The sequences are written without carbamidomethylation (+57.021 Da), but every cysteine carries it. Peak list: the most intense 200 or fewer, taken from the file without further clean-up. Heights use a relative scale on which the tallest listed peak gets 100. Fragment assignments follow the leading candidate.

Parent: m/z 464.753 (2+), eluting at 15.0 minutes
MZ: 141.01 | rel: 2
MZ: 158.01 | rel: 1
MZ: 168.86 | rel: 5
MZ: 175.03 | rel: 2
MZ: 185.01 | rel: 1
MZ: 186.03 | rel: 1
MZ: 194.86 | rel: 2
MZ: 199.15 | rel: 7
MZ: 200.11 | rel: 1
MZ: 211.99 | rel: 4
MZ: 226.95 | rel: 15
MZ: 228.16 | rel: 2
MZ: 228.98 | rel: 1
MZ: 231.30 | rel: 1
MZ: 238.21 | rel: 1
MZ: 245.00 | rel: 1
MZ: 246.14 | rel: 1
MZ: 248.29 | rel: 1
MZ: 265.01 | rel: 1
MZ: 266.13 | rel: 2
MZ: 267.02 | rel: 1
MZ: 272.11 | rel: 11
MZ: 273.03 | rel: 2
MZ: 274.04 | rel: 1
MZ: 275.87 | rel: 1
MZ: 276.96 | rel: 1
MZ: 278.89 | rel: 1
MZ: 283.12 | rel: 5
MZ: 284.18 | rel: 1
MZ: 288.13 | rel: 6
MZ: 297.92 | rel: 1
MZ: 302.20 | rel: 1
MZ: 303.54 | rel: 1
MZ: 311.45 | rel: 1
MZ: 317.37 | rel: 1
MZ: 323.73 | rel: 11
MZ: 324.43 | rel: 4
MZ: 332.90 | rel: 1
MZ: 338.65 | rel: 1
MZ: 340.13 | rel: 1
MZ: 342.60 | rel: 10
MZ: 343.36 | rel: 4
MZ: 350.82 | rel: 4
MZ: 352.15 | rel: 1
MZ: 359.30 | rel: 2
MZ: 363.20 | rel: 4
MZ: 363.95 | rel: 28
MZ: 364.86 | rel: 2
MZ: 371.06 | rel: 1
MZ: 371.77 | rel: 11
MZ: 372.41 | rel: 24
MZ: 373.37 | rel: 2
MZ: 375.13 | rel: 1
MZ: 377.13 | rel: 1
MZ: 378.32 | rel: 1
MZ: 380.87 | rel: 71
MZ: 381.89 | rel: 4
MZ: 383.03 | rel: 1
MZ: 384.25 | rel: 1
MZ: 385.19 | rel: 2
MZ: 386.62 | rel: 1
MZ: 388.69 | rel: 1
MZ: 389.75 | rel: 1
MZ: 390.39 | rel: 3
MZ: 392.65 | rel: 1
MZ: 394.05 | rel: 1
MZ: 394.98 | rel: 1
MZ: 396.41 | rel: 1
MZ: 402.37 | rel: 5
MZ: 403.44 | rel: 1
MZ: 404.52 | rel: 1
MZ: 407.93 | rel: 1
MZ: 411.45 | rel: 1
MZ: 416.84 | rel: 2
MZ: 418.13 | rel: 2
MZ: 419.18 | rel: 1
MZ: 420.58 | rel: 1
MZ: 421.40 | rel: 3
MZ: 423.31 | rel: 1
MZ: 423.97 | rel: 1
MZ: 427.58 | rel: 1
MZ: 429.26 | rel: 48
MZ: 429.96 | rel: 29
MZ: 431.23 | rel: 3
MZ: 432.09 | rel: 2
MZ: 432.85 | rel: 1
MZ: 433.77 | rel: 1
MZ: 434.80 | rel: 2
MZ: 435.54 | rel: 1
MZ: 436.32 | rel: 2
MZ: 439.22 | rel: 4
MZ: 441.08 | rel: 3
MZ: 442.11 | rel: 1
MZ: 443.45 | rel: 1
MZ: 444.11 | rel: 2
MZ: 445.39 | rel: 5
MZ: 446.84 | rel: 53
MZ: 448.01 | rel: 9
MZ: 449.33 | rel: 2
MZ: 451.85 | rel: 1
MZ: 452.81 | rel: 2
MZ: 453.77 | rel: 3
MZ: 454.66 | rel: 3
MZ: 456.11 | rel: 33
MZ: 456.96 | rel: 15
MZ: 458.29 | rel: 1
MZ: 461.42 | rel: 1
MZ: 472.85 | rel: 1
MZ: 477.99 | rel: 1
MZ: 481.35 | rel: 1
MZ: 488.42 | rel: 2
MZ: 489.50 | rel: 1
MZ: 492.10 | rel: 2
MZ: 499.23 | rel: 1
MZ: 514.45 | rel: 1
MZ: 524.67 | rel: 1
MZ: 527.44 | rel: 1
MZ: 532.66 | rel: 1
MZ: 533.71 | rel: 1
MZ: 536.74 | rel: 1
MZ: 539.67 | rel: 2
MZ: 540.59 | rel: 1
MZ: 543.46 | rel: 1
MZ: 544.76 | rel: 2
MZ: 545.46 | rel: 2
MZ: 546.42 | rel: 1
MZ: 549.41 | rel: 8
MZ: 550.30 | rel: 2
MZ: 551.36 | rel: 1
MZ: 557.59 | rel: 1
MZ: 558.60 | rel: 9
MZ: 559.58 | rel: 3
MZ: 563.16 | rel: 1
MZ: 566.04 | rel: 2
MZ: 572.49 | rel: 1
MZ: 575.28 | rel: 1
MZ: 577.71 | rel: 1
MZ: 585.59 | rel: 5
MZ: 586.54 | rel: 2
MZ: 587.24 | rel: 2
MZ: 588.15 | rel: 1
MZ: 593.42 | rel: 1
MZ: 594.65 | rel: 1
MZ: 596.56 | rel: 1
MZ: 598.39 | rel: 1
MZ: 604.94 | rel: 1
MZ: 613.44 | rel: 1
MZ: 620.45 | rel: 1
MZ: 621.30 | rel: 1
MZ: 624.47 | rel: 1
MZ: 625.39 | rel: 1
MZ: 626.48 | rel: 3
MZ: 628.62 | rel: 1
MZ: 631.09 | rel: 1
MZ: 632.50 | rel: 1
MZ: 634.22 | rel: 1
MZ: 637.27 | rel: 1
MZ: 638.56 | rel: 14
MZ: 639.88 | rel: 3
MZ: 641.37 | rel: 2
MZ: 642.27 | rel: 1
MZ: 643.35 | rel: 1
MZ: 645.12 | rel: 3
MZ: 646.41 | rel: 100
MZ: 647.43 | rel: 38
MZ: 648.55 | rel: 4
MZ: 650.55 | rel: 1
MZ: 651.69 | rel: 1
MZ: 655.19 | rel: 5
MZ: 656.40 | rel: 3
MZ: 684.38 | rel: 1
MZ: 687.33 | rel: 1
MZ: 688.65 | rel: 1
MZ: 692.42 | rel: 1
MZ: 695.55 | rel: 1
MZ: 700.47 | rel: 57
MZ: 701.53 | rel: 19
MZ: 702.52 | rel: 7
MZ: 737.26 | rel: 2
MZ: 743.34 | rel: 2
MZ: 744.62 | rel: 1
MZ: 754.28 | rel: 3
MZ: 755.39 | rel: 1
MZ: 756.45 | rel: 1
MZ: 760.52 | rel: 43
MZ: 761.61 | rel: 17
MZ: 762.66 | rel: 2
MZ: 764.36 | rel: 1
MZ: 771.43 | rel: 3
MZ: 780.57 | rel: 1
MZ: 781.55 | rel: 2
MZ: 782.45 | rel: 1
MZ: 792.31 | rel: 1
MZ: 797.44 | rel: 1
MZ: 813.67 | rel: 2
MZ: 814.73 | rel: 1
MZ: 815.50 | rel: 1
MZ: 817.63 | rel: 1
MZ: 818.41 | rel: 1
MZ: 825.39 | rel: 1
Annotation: 288.13 (y2); 402.37 (y3); 549.41 (y4); 646.41 (y5); 323.73 (y5++); 760.52 (y6); 380.87 (y6++); 429.26 (y7++); 283.12 (b3); 363.20 (b4-NH3); 456.11 (precursor-H2O++); 403.44 (y3 13C); 550.30 (y4 13C); 647.43 (y5 13C); 761.61 (y6 13C)
ID: APNPFNIR
Conf.: 0.99
Mods: none
Elemental formula: C42H65N13O11
Calculated mass: 927.4926 Da
Bonds covered: 6 of 7
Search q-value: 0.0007
From protein: Small ribosomal subunit protein eS1 (RPS1, A0A168H8V6)
Order taken from the database: I7-R8

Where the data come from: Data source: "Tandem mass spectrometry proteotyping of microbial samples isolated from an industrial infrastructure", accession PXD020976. Protein digestion was performed with trypsin. The experiment used LTQ Orbitrap as its mass spectrometer. The fragment scans are low resolution (about ±0.5 m/z).